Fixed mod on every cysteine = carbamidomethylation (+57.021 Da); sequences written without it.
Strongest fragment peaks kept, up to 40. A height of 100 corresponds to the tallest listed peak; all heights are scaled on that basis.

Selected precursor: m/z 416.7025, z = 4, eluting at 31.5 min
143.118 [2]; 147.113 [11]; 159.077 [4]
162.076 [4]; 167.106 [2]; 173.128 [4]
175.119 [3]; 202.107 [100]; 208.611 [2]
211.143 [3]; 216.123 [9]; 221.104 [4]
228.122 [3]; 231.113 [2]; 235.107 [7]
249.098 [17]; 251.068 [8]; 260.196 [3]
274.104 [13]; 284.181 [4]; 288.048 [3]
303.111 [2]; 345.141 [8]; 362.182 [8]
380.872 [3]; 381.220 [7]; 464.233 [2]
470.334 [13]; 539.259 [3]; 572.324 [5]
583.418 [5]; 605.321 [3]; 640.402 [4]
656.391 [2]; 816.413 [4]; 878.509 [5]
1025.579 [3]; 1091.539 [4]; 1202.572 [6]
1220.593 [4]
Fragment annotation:
- b_3, 274.104
- y_1, 147.113
- b_4, 345.141
- y_3, 381.220
- y_9-H2O, 1202.572
- y_6, 816.413
- y_8, 1091.539
- y_9, 1220.593
- b_2, 159.077
- y_11+++, 464.233
- y_5, 656.391
Ranking:
1. TGDAVEFQCKFPHK (confidence 0.99)
Modifications: only the fixed ones; Elemental formula: C74H110N20O22S; Theoretical neutral mass: 1662.7824 Da; Share of listed intensity explained: 22%; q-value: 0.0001; Protein's organism: Homo sapiens

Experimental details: Organism: Homo sapiens. Conditions of this sample: material: laser-microdissected glomeruli (FFPE kidney biopsy); clinical group: C3 glomerulonephritis. Digested with trypsin.